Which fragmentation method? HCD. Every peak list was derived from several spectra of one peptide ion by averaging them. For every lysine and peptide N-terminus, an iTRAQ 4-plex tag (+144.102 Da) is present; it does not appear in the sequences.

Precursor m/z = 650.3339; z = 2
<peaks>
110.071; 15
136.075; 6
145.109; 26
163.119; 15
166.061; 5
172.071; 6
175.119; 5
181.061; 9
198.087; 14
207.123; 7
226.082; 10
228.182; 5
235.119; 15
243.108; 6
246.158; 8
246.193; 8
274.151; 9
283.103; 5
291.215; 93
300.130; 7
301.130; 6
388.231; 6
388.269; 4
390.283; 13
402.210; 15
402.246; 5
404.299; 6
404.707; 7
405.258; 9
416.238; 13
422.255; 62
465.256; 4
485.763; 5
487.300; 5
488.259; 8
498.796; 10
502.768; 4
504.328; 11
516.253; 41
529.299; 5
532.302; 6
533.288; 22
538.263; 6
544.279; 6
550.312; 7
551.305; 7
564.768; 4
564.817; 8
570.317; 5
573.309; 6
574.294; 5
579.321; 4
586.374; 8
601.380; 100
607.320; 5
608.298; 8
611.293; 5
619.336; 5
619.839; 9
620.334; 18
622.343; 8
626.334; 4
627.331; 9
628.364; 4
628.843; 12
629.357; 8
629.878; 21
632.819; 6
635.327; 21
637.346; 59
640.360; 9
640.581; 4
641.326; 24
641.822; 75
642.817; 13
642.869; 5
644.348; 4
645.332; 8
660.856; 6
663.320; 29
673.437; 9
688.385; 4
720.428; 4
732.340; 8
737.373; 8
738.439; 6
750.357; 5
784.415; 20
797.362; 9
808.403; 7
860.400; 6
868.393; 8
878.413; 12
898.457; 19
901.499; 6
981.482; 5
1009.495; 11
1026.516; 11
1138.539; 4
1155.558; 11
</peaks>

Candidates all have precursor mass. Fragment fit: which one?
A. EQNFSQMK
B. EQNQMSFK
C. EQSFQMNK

Option A.

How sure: 0.99
Peak identities:
291.215 → y1 +K
422.255 → y2 +M
550.312 → y3 +Q
637.346 → y4 +S
784.415 → y5 +F
898.457 → y6 +N
1026.516 → y7 +Q
274.151 → b1 +E
402.210 → b2 +Q
516.253 → b3 +N
663.320 → b4 +F
750.357 → b5 +S
878.413 → b6 +Q
532.302 → y3-H2O
533.288 → y3-NH3
619.336 → y4-H2O
1009.495 → y7-NH3
732.340 → b5-H2O
860.400 → b6-H2O
246.158 → a1
488.259 → a3
635.327 → a4
641.326 → precursor-H2O++
641.822 → precursor-NH3++
243.108 → int(QN)
145.109 → cleaved tag